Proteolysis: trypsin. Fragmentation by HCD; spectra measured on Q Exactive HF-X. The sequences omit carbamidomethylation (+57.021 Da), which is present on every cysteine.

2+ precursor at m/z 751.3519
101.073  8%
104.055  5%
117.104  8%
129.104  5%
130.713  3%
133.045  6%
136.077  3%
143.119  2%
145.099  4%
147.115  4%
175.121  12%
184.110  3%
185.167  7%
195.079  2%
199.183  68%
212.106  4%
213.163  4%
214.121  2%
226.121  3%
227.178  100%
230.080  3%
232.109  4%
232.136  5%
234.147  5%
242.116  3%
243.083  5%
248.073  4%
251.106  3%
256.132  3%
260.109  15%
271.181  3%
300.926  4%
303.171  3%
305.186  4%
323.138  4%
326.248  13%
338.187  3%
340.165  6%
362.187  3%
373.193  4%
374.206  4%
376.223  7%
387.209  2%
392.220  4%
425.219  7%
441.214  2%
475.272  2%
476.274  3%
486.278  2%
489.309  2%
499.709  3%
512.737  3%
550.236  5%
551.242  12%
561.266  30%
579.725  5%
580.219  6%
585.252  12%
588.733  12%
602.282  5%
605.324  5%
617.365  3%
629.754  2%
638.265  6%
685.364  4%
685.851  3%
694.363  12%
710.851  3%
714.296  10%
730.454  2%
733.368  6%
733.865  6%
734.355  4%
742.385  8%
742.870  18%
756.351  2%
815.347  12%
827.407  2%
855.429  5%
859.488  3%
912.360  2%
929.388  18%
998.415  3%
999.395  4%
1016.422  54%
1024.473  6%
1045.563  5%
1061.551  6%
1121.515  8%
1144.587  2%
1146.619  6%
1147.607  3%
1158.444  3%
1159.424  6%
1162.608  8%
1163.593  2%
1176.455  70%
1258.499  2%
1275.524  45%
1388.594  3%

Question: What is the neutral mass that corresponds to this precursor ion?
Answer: 1500.689 Da [(m/z − 1.00728) × 2].

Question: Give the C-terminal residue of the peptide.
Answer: Arginine (R)

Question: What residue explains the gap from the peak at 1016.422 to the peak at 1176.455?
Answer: Taking the difference yields 160.033, in agreement with cysteine (C) with carbamidomethylation, residue mass 160.031.

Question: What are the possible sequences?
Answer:
  ILVCSNTECSYR, 0.99

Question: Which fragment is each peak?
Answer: y1 +R = 175.12 | y2 +Y = 338.19 | y3 +S = 425.22 | y4 +C = 585.25 | y5 +E = 714.30 | y6 +T = 815.35 | y7 +N = 929.39 | y8 +S = 1016.42 | y9 +C = 1176.46 | y9^2 = 588.73 | y10 +V = 1275.52 | y10^2 = 638.27 | b2 +IL = 227.18 | b3 +V = 326.25 | b4 +C = 486.28 | y7-NH3 = 912.36 | y8-H2O = 998.42 | y8-NH3 = 999.40 | y8-H2O^2 = 499.71 | y9-H2O = 1158.44 | y9-NH3 = 1159.42 | y9-H2O^2 = 579.73 | y9-NH3^2 = 580.22 | y10-NH3 = 1258.50 | y10-NH3^2 = 629.75 | a2 = 199.18 | int LV-CO = 185.17 | int LV = 213.16 | int CS = 248.07 | int SY = 251.11 | int VC = 260.11 | int LVC = 373.19 | imm. C(cam) = 133.05 | imm. Y = 136.08

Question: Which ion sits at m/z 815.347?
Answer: It is y6 at m/z 815.347: the last 6 residues (TECSYR), charge 1+.

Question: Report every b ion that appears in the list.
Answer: b2, b3 and b4.

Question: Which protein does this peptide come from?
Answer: DNA topoisomerase (MX635_06840, A0AAW8RD07, Carnobacterium divergens), residues 596 to 607; it is shared, with other genes numbering 1.